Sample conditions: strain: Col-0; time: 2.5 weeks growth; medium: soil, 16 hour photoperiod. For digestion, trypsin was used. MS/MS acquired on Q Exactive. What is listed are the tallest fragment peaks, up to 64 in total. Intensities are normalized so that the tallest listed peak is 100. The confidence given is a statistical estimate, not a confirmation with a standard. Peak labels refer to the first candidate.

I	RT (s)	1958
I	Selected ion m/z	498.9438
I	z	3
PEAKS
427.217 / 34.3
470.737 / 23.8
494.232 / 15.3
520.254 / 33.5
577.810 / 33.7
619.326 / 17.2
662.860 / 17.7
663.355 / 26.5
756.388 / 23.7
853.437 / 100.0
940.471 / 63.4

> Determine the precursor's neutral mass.
Using (m/z − 1.00728) × 3, the mass is 1493.810 Da.

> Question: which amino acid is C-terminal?
Lysine, K.

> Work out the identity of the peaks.
- 427.217: y7(2+)
- 470.737: y8(2+)
- 520.254: y4
- 577.810: y10(2+)
- 619.326: y5
- 662.860: y12(2+)
- 756.388: y6
- 853.437: y7
- 940.471: y8

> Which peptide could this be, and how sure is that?
#1 AVGLTLSPHVVC(cam)NK, very strong, 99%

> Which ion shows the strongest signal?
m/z 853.437 is assigned as y7, that is, the last 7 residues (PHVVCNK), charge 1+.